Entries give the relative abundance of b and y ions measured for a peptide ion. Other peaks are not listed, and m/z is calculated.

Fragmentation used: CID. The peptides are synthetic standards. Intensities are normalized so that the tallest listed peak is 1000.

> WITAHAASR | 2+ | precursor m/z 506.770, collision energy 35
BEGIN PEAKS
175.119, 10 "y1"
262.151, 20 "y2"
271.146, 100 "y5(2+)"
300.171, 120 "b2"
306.664, 10 "y6(2+)"
333.188, 60 "y3"
357.188, 300 "y7(2+)"
401.218, 60 "b3"
404.225, 150 "y4"
413.730, 100 "y8(2+)"
419.714, 20 "b8(2+)"
472.255, 20 "b4"
541.284, 230 "y5"
609.314, 50 "b5"
612.321, 170 "y6"
680.352, 30 "b6"
713.369, 1000 "y7"
751.389, 20 "b7"
826.453, 30 "y8"
838.421, 10 "b8"
END PEAKS

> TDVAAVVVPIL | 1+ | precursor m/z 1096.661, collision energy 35
BEGIN PEAKS
441.307, 20 "y4"
458.225, 10 "b5"
540.376, 30 "y5"
557.293, 110 "b6"
639.444, 20 "y6"
656.361, 410 "b7"
710.481, 60 "y7"
755.430, 1000 "b8"
852.483, 30 "b9"
965.567, 280 "b10"
END PEAKS

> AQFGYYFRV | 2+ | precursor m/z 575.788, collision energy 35
BEGIN PEAKS
200.103, 240 "b2"
274.187, 70 "y2"
347.171, 160 "b3"
404.193, 40 "b4"
421.256, 140 "y3"
476.240, 110 "y7(2+)"
517.248, 360 "b8(2+)"
540.269, 50 "y8(2+)"
567.256, 60 "b5"
584.319, 280 "y4"
730.320, 60 "b6"
747.382, 130 "y5"
804.404, 490 "y6"
877.388, 40 "b7"
951.472, 1000 "y7"
END PEAKS

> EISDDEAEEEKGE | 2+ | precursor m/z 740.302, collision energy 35
BEGIN PEAKS
243.134, 50 "b2"
330.166, 30 "b3"
333.177, 390 "y3"
445.193, 50 "b4"
462.219, 420 "y4"
518.209, 160 "y9(2+)"
560.220, 70 "b5"
575.723, 70 "y10(2+)"
591.262, 760 "y5"
619.239, 610 "y11(2+)"
638.265, 70 "b11(2+)"
666.776, 620 "b12(2+)"
675.781, 50 "y12(2+)"
689.262, 140 "b6"
720.305, 460 "y6"
760.300, 110 "b7"
791.342, 550 "y7"
889.342, 230 "b8"
920.384, 240 "y8"
1018.385, 160 "b9"
1035.411, 220 "y9"
1147.427, 280 "b10"
1150.438, 160 "y10"
1237.470, 1000 "y11"
1275.522, 140 "b11"
1332.544, 60 "b12"
END PEAKS